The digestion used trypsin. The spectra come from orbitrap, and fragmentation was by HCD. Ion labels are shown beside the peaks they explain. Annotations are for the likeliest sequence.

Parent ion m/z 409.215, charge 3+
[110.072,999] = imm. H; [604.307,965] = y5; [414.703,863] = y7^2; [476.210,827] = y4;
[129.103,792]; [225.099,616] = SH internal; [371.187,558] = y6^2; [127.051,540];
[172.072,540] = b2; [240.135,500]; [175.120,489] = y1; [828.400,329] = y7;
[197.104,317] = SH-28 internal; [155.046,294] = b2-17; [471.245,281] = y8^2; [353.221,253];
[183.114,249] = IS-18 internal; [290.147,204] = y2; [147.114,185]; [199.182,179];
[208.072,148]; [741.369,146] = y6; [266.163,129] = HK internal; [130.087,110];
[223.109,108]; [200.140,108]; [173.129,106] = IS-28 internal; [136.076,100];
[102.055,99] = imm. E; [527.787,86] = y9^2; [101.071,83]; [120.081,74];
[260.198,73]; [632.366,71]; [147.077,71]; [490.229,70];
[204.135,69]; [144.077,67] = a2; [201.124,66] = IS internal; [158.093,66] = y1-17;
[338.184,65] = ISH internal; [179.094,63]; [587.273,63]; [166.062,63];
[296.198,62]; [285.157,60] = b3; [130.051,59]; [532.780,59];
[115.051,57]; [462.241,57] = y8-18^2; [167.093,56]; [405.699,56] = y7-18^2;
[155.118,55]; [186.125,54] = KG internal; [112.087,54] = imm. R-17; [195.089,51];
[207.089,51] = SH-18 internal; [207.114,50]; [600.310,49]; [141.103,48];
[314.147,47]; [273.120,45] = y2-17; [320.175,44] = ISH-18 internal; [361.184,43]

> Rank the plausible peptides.
GNLISHKGEDR - almost certain